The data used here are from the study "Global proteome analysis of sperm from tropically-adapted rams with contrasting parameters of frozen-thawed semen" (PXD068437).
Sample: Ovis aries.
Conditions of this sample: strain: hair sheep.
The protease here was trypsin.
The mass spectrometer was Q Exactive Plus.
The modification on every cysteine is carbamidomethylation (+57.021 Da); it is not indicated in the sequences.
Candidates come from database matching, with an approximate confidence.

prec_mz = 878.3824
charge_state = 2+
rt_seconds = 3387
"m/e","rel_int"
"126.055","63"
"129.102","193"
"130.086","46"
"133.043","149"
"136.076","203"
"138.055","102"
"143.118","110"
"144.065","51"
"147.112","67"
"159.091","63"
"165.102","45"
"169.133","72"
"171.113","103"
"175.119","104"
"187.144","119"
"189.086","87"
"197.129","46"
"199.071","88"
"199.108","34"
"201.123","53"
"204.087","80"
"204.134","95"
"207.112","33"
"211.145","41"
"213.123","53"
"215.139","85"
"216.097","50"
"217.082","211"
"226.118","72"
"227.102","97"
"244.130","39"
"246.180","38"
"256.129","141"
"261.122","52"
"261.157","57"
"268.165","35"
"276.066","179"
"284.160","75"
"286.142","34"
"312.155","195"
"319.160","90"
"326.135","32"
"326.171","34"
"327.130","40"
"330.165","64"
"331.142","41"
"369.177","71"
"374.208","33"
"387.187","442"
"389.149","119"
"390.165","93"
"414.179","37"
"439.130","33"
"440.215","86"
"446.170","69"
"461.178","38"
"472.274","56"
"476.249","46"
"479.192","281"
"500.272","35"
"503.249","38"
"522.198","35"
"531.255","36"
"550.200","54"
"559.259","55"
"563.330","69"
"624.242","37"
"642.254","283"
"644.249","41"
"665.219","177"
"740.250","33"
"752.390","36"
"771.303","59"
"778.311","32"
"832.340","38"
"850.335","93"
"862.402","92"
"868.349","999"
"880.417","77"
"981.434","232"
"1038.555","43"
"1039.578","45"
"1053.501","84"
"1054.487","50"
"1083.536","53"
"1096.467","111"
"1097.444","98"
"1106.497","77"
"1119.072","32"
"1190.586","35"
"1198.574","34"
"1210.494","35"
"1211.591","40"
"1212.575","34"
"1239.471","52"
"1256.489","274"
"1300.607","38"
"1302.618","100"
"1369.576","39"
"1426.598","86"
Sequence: DTLGICDLPEYCDGK
Estimated confidence: near certain, 99%
Monoisotopic mass: 1754.7491 Da
Precursor error: +0.6 ppm
Intensity explained: 68%
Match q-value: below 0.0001
Ions assigned:
129.102: y1-18
130.086: y1-17
133.043: Imm-C(cam)
136.076: Imm-Y
143.118: int LG-28
147.112: y1
171.113: int LG
187.144: int TL-28
189.086: a2
197.129: int TL-18
199.071: b2-18
199.108: int PE-28
204.134: y2
211.145: int LP
215.139: int TL
217.082: b2
227.102: int PE
276.066: int CD
312.155: b3-18
319.160: y3
326.171: int DLP
330.165: b3
331.142: int GIC
369.177: b4-18
387.187: b4
389.149: int ICD
390.165: int PEY
439.130: int YCD
446.170: int GICD
461.178: y4-18
472.274: a5
479.192: y4
500.272: b5
503.249: int LPEY
550.200: int PEYC
624.242: y5-18
642.254: y5
665.219: int PEYCD
771.303: y6
850.335: y7-18
868.349: y7
981.434: y8
1096.467: y9
1239.471: y10-17
1256.489: y10
1369.576: y11
1426.598: y12